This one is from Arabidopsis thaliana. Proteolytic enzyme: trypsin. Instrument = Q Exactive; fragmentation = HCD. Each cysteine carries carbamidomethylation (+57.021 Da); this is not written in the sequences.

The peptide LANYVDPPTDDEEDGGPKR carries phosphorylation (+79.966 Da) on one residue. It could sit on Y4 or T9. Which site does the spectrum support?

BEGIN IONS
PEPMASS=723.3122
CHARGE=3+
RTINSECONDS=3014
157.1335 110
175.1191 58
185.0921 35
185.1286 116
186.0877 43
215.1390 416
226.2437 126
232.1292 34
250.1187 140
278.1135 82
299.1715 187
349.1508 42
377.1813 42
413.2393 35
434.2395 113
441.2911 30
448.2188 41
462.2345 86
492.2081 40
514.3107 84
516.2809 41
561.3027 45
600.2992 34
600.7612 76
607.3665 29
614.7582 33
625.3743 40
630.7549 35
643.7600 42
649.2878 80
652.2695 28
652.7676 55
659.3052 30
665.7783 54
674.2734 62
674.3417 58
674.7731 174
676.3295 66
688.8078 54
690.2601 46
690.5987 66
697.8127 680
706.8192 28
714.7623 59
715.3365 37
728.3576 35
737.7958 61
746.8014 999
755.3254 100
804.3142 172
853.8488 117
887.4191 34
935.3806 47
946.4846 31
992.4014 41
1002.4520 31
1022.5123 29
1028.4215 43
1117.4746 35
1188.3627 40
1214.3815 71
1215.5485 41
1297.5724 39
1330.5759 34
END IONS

The peptide is LANYVDPPT(+79.97)DDEEDGGPKR, with the modification on T9. Evidence: y_13^2 at 746.8014, y_14^2 at 804.3142 and y_15^2 at 853.8488. Fits T9. Does not fit Y4.

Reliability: high, 99%
Identified fragments:
mz,ion
175.12,y_1
514.31,y_5
887.42,y_8
1002.45,y_9
1117.47,y_10
746.80,y_13^2
804.31,y_14^2
853.85,y_15^2
935.38,y_16^2
992.40,y_17^2
185.13,b_2
299.17,b_3
462.23,b_4
561.30,b_5
676.33,b_6
600.76,y_11-H3PO4^2
1297.57,y_12-H3PO4
649.29,y_12-H3PO4^2
697.81,y_13-H3PO4^2
737.80,y_13-H2O^2
755.33,y_14-H3PO4^2
659.31,b_6-NH3
157.13,a_2
434.24,a_4
186.09,internal AN
250.12,internal NY-CO
278.11,internal NY
349.15,internal ANY
377.18,internal NYV
448.22,internal ANYV
492.21,internal NYVD